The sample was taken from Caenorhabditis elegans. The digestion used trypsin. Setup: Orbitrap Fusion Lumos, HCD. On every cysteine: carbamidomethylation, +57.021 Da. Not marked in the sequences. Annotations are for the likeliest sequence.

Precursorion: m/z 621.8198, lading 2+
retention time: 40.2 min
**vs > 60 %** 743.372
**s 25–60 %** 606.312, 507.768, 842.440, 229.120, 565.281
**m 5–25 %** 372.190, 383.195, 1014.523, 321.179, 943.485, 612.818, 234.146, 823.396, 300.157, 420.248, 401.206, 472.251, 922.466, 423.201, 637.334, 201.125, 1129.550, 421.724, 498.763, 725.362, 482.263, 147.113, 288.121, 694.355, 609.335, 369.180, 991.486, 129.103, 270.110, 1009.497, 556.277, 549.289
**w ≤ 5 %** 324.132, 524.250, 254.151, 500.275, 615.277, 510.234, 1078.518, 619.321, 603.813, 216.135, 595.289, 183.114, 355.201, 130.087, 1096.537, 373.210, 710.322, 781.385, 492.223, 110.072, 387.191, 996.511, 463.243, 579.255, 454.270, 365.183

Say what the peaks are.
147.113 = y1 +K, 234.146 = y2 +S, 321.179 = y3 +S, 420.248 = y4 +V, 549.289 = y5 +E, 606.312 = y6 +G, 743.372 = y7 +H, 372.190 = y7++, 842.440 = y8 +V, 421.724 = y8++, 943.485 = y9 +T, 472.251 = y9++, 1014.523 = y10 +A, 507.768 = y10++, 1129.550 = y11 +D, 565.281 = y11++, 229.120 = b2 +LD, 300.157 = b3 +A, 401.206 = b4 +T, 500.275 = b5 +V, 637.334 = b6 +H, 694.355 = b7 +G, 823.396 = b8 +E, 922.466 = b9 +V, 1009.497 = b10 +S, 1096.537 = b11 +S, 129.103 = y1-H2O, 130.087 = y1-NH3, 216.135 = y2-H2O, 725.362 = y7-H2O, 463.243 = y9-H2O++, 996.511 = y10-H2O, 498.763 = y10-H2O++, 556.277 = y11-H2O++, 383.195 = b4-H2O, 482.263 = b5-H2O, 619.321 = b6-H2O, 991.486 = b10-H2O, 1078.518 = b11-H2O, 201.125 = a2, 373.210 = a4, 609.335 = a6, 612.818 = precursor-H2O++, 270.110 = int(DAT-H2O), 288.121 = int(DAT), 324.132 = int(HGE), 387.191 = int(DATV), 423.201 = int(VHGE), 110.072 = imm. H

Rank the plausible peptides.
LDATVHGEVSSK - 99%

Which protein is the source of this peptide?
Protein disulfide-isomerase 2 (pdi-2, Q17770), residues 81 to 92.

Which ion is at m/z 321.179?
The ion observed at m/z 321.179 is y3. It represents the last 3 residues (SSK), charge 1+.

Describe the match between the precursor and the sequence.
Expected m/z 621.8199; deviation -0.1 ppm.